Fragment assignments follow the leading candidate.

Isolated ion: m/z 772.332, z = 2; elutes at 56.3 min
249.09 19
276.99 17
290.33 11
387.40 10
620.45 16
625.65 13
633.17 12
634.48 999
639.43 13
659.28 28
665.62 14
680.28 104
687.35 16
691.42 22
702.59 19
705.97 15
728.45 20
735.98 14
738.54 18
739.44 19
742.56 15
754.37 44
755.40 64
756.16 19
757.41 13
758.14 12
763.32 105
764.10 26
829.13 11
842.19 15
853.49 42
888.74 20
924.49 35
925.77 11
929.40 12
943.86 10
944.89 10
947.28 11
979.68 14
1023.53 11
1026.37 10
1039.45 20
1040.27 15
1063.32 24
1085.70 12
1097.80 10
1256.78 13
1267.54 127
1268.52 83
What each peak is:
m/z 853.49: y_7
m/z 924.49: y_8 +A
m/z 1039.45: y_9 +D
m/z 1267.54: y_11 +PM
m/z 634.48: y_11²⁺
m/z 691.42: b_6
m/z 763.32: precursor-H2O²⁺
m/z 1040.27: y_9 isotope
m/z 1268.52: y_11 isotope
What it could be:
1. FEPMDAN(deam)GEELYK (0.50)
Precursor neutral mass: 1542.649 Da

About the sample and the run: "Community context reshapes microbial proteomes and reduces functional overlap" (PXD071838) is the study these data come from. Seven gut bacterial species were grown in YCFA medium with wheat straw fiber or fructose as single cultures, pairwise cultures and four-member consortia to test how community partners reshape each species' proteome. Cell pellets and culture supernatants were profiled by GeLC-MS/MS or fractionated shotgun proteomics. Enzyme: trypsin. Peptide fragmentation: CID. MS2 resolution: low (0.5 m/z tolerance).